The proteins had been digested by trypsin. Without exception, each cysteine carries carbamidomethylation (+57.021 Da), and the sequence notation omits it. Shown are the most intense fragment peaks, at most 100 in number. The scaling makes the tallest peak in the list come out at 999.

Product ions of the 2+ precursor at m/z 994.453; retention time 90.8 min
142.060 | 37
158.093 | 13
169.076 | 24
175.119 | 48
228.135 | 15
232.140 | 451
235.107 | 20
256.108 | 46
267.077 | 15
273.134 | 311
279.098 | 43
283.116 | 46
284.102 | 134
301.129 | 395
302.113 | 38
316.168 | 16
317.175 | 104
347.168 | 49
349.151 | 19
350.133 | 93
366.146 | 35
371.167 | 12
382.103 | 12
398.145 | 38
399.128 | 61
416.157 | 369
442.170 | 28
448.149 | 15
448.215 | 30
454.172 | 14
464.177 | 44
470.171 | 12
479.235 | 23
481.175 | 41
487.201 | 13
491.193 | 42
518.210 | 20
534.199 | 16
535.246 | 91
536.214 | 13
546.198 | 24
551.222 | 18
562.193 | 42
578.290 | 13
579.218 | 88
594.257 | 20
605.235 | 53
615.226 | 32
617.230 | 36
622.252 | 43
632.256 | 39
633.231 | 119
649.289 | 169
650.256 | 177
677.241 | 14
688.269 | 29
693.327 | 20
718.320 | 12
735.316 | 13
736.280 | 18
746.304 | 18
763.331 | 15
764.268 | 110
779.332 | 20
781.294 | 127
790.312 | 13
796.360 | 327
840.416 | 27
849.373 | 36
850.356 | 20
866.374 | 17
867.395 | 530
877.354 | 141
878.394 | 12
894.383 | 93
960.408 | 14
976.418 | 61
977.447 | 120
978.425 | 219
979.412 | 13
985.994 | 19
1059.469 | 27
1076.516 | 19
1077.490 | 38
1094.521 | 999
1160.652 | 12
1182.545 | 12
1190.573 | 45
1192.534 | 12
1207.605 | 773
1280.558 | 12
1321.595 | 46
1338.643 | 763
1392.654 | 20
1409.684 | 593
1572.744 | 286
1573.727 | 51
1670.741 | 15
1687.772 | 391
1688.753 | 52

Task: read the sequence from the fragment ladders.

The precursor is at m/z 994.453, its charge is 2+, and its neutral mass is 1986.891 Da.

From a start of water plus a proton (19.018), the y ions read from the C-terminal end:
y1 175.119: +156.101 = R
y2 232.140: +57.021 = G
y3 347.168: +115.028 = D
y4 448.215: +101.047 = T
y5 535.246: +87.031 = S
y6 649.289: +114.043 = N
y7 796.360: +147.071 = F
y8 867.395: +71.035 = A
y10 1094.521: +227.126 = a gap that may be A + R, or L/I + N, or Q + V (this step gives no order)
y11 1207.605: +113.084 = L/I
y12 1338.643: +131.038 = M
y13 1409.684: +71.041 = A
y14 1572.744: +163.060 = Y
y15 1687.772: +115.028 = D
Taking the last y ion from MH+ leaves 300.13 = a gap that may be H + Y, or N + W (this step gives no order)

b-ion series, N-terminus onward, starting at 1.007 (a proton):
b2 301.129: +300.122 = a gap that may be H + Y, or N + W (this step gives no order)
b3 416.157: +115.028 = D
b4 579.218: +163.061 = Y
b5 650.256: +71.038 = A
b6 781.294: +131.038 = M
b7 894.383: +113.089 = L/I
b 1192.534: +298.151 = residues left unassigned

Putting the steps together: <300.122>DYAML<227.126>AFNSTDGR. This is not a full sequence. Any L could be I.

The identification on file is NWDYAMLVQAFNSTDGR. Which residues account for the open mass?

Gap 300.122 -> NW (300.122)
Gap 227.126 -> VQ (227.127)
Its calculated mass is 1986.889 Da, and the precursor gives 1986.891.

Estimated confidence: confident, 99%
Annotation:
ion	m/z
y10+	1094.521
y11+	1207.605
y12+	1338.643
y13+	1409.684
y8+	867.395
y2+	232.140
b2+	301.129
y15+	1687.772
b3+	416.157
y7+	796.360
a2+	273.134
y14+	1572.744
y9-NH3+	978.425
b5+	650.256
y6+	649.289
b7-NH3+	877.354
b2-NH3+	284.102
b6+	781.294
y9-H2O+	977.447
b5-NH3+	633.231
b6-NH3+	764.268
DYA internal	350.133
b7+	894.383
y5+	535.246
b4+	579.218
b8-NH3+	976.418
b3-NH3+	399.128
y3+	347.168
y1+	175.119
b11-H2O+	1321.595
b2-H2O+	283.116
y11-NH3+	1190.573
DY internal	279.098
b4-NH3+	562.193
DYAM internal	481.175
y10-NH3+	1077.490
b3-H2O+	398.145
WD internal	302.113
YAM internal	366.146
y4+	448.215
YAML internal	479.235
y13-NH3+	1392.654
y7-NH3+	779.332
YA internal	235.107
FNS internal	349.151
y10-H2O+	1076.516
a4+	551.222
AML internal	316.168
VQ internal	228.135
y15-NH3+	1670.741
y1-NH3+	158.093
WDYA internal	536.214
b10+	1192.534